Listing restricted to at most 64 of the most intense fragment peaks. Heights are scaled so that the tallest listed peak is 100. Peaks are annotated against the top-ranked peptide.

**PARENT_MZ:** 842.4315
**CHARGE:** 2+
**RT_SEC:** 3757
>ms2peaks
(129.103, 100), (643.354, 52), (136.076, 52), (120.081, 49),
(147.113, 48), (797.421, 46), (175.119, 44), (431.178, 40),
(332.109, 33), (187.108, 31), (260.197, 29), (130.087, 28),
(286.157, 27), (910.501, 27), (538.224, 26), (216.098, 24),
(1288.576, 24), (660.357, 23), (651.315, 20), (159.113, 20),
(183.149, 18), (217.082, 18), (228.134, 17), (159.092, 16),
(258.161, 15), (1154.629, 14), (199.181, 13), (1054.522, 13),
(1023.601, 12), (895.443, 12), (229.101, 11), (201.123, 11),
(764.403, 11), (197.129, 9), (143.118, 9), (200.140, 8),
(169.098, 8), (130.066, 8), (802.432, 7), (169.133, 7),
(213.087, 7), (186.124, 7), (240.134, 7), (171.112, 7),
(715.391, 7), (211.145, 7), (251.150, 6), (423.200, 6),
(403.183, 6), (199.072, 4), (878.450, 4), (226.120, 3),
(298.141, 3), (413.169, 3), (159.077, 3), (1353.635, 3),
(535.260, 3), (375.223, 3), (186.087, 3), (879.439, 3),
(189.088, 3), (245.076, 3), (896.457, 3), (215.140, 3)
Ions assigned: 129.103 (y1-H2O), 130.087 (y1-NH3), 147.113 (y1), 159.113 (a2), 169.098 (b2-H2O), 187.108 (b2), 260.197 (y2), 298.141 (b3-H2O), 332.109 (int. SED), 375.223 (y3), 403.183 (a4), 413.169 (b4-H2O), 423.200 (int. LHGD), 431.178 (b4), 660.357 (y6), 797.421 (y7), 910.501 (y8), 1154.629 (y10)
Sequences that fit:
1. VSEDVMLLHGDLDLK (confidence 0.99)
Formula: C73H122N18O25S | Error: -3.8 ppm | Explained intensity: 43% | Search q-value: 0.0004 | Precursor neutral mass: 1682.848 Da | Residues the ladder does not order: V1-S2, E3-D4, M6-L7, G10-L12

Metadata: Sample origin: Arabidopsis thaliana. Conditions of this sample: strain: Col-0; material: roots; treatment: naphthyl acetic acid; dose: 5 µM; time: 3 days after treatment (17 days growth); medium: 0.3x Murashige and Skoog, 1% sucrose, liquid; extract: anti-GFP co-immunoprecipitation of crosslinked microsomes. Proteolytic enzyme: trypsin. Spectrometer: Q Exactive.